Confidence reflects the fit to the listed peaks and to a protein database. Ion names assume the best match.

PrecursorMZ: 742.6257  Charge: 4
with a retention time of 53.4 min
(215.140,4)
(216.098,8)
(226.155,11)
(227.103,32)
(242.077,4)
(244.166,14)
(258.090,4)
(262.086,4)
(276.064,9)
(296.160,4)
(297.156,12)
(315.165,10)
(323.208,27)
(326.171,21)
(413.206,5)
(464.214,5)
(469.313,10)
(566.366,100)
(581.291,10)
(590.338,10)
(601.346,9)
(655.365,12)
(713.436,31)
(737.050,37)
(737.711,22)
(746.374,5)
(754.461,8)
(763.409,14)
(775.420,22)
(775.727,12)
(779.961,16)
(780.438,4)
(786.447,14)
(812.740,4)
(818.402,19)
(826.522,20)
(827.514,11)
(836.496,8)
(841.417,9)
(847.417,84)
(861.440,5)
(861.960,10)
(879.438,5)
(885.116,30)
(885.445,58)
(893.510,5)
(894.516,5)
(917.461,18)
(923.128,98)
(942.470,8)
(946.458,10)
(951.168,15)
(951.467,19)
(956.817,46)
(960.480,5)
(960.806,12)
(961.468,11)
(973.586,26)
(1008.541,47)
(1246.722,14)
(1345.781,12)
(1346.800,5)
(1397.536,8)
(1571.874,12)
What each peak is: y23^3 at 923.128, y21^3 at 847.417, y22^3 iso1 at 885.445, y24^3 at 956.817, y18^3 at 737.050, y22^3 at 885.116, y13^2 at 775.420, b16^2 at 951.467, y20^3 at 818.402, y7 at 763.409, b3-H2O at 297.156, b3 at 315.165, y10^2 at 590.338, b16-H2O^2 at 942.470, y7-NH3 at 746.374, y14^2 at 861.440
Top candidate: VTNLSEDTRETD(cam)LQELFRPFGSISR (outside chance); alternatively VTNLSEDTRE(cam)TDLQELFRPFGSISR (outside chance); alternatively VTNLSE(cam)DTRETDLQELFRPFGSISR (outside chance); alternatively VTNLSED(cam)TRETDLQELFRPFGSISR (outside chance)
The site of the modification is ambiguous.
Observed mass: 2966.474 Da

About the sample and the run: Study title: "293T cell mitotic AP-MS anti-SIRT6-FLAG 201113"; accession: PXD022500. Sample: Homo sapiens. enzyme=trypsin. Spectra were recorded on Q Exactive HF using HCD fragmentation.